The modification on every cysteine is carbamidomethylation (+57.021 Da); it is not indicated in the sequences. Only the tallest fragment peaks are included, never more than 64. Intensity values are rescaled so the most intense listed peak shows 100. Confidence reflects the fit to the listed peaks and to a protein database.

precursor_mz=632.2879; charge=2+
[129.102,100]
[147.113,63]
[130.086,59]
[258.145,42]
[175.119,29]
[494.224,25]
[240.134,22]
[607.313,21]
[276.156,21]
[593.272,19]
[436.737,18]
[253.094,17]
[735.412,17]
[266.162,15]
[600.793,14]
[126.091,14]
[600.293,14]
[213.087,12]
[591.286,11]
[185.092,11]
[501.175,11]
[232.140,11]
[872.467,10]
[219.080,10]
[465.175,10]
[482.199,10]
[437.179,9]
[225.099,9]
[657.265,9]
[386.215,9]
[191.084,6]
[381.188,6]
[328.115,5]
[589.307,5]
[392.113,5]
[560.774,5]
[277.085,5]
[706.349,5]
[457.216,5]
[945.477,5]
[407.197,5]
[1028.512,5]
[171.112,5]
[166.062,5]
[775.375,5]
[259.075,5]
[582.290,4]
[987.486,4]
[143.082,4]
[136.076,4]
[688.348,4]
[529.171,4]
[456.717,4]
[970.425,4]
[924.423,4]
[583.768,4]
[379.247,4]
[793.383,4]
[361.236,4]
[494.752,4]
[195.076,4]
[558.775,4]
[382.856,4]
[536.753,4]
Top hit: M[Oxidation]EDHKISMEK
Est. probability: 99%
PTMs: oxidation on M1; Mass error: -1.8 ppm; Bond coverage: 9 of 9; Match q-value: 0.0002; Neutral mass: 1262.561 Da
Peaks accounted for:
129.102: y1-H2O
130.086: y1-NH3
147.113: y1
191.084: internal SM-CO
213.087: b2-CH4SO
219.080: internal SM
225.099: internal DH-CO
253.094: internal DH
258.145: y2-H2O
259.075: b2-H2O
266.162: internal HK
276.156: y2
277.085: b2
328.115: b3-CH4SO
379.247: internal HKI
381.188: internal DHK
392.113: b3
407.197: y3
436.737: y7^2
465.175: b4-CH4SO
494.224: y4
501.175: a4
529.171: b4
558.775: y9^2
589.307: y5-H2O
593.272: b5-CH4SO
600.293: p-CH4SO^2
600.793: p-CH4SO^2 iso1
607.313: y5
657.265: b5
706.349: b6-CH4SO
735.412: y6
793.383: b7-CH4SO
872.467: y7
924.423: b8-CH4SO
987.486: y8

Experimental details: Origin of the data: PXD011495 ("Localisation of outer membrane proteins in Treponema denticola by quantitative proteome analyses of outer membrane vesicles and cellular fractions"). organism=Treponema denticola ATCC 35405. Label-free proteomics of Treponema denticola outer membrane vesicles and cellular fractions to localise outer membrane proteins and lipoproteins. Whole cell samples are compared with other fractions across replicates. enzyme=trypsin. Note that the instrument was Q Exactive.